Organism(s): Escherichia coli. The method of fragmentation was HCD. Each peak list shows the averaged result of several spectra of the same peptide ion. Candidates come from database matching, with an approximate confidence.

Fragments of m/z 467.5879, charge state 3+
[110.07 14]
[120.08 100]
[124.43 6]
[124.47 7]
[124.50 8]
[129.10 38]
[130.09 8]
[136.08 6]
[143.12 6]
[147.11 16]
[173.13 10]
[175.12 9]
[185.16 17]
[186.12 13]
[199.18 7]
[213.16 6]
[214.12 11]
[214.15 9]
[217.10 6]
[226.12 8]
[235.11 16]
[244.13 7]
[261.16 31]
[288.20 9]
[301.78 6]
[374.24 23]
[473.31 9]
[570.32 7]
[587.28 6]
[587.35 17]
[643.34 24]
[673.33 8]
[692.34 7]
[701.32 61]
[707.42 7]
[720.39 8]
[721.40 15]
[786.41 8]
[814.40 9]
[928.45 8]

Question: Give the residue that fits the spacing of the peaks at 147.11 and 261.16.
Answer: The two peaks differ by 114.05; this matches asparagine (N), residue mass 114.04.

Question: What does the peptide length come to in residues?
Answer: The peptide has 13 residues.

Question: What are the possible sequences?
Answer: SLRDDGGLNVINK
How sure: 99%

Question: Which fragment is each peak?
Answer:
- y1-18, 129.10
- y1-17, 130.09
- y1, 147.11
- a2, 173.13
- y2-17, 244.13
- y2, 261.16
- y3, 374.24
- y4, 473.31
- y5-17, 570.32
- b5, 587.28
- y5, 587.35
- a7, 673.33
- b7, 701.32
- a8, 786.41
- b8, 814.40
- b9, 928.45

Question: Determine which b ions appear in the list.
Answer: b5, b7, b8 and b9.